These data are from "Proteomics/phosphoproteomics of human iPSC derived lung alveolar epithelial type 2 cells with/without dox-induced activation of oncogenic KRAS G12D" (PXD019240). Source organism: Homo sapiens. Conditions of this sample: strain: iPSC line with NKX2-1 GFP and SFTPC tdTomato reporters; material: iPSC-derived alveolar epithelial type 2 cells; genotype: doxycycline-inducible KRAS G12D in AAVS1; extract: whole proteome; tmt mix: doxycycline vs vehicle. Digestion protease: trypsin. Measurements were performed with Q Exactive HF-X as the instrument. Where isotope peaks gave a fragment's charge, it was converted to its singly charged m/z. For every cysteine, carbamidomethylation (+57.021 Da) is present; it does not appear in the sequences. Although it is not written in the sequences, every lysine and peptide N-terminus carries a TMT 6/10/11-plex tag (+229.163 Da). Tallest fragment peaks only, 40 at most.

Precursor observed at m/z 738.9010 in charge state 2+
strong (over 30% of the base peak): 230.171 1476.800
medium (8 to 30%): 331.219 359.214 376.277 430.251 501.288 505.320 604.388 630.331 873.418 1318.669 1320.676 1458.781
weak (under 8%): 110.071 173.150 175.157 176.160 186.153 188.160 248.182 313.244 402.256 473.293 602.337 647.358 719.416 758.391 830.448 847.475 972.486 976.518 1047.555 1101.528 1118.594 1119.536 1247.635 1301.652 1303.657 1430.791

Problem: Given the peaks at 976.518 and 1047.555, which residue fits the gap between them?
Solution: The gap equals 71.037 and corresponds to alanine (A), which has a residue mass of 71.037.

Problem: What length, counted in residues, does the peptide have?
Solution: A total of 9 residues.

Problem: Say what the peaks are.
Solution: {"376.28": "y1 +K", "505.32": "y2 +E", "604.39": "y3 +V", "719.42": "y4 +D", "847.48": "y5 +Q", "976.52": "y6 +E", "1047.56": "y7 +A", "1118.59": "y8 +A", "359.21": "b1 +E", "430.25": "b2 +A", "501.29": "b3 +A", "630.33": "b4 +E", "758.39": "b5 +Q", "873.42": "b6 +D", "972.49": "b7 +V", "1101.53": "b8 +E", "830.45": "y5-NH3", "331.22": "a1", "402.26": "a2", "473.29": "a3", "602.34": "a4", "1476.80": "precursor", "230.17": "tag ion"}

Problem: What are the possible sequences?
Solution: EAAEQDVEK
Certainty: near certain

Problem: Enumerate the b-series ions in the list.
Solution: b1, b2, b3, b4, b5, b6, b7 and b8.

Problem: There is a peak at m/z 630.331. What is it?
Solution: You are looking at b4 at m/z 630.331, which corresponds to the first 4 residues (EAAE), charge 1+.